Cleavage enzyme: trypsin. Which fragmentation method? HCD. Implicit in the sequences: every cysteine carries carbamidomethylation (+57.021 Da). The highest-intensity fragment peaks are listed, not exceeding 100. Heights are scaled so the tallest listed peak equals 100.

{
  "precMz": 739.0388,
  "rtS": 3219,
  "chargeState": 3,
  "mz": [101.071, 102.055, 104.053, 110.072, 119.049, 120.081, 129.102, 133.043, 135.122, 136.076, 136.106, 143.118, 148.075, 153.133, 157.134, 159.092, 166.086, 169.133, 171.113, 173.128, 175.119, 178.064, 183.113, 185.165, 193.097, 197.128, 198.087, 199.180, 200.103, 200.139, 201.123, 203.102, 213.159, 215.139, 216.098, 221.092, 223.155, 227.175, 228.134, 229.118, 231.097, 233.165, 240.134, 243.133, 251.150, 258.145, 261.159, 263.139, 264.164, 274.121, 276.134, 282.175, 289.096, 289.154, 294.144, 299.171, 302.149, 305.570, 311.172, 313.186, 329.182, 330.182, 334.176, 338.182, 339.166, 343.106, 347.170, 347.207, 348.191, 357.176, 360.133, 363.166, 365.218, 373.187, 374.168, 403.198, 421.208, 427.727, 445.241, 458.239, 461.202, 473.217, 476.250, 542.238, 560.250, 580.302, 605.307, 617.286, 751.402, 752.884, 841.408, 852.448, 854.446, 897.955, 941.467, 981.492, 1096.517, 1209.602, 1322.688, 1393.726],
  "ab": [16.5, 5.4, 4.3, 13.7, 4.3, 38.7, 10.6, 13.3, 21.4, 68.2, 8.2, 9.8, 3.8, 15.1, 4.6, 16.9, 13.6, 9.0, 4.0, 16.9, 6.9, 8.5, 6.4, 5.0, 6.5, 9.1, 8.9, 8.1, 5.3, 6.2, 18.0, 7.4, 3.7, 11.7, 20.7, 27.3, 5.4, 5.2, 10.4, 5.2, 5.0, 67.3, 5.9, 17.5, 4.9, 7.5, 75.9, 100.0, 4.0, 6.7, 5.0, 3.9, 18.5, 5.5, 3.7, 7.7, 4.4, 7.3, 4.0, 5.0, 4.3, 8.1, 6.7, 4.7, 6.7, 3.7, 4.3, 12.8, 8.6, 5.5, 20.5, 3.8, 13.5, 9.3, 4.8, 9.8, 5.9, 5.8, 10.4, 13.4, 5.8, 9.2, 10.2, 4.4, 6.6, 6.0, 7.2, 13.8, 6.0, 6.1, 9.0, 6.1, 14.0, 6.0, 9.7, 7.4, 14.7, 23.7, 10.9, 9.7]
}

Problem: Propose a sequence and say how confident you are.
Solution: YGISLCQAILDETK[Label:13C(6)]GDYEK[Label:13C(6)]
Conf.: 99%

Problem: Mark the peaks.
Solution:
- y1, 153.133
- y2, 282.175
- y3, 445.241
- y5, 617.286
- y6, 751.402
- y7, 852.448
- y8, 981.492
- y9, 1096.517
- y10, 1209.602
- y10++, 605.307
- y11, 1322.688
- y12, 1393.726
- y14++, 841.408
- y15++, 897.955
- y16++, 941.467
- b2, 221.092
- b3, 334.176
- b4, 421.208
- y1-H2O, 135.122
- y1-NH3, 136.106
- y2-H2O, 264.164
- y13-NH3++, 752.884
- b4-H2O, 403.198
- a2, 193.097
- int GIS-H2O, 240.134
- int GIS, 258.145
- int QAI, 313.186
- int CQA, 360.133
- int LCQA, 473.217
- imm(Q), 101.071
- imm(E), 102.055
- imm(C(cam)), 133.043
- imm(Y), 136.076

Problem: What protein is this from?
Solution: Annexin A1 (Anxa1, P10107), residues 319 to 337.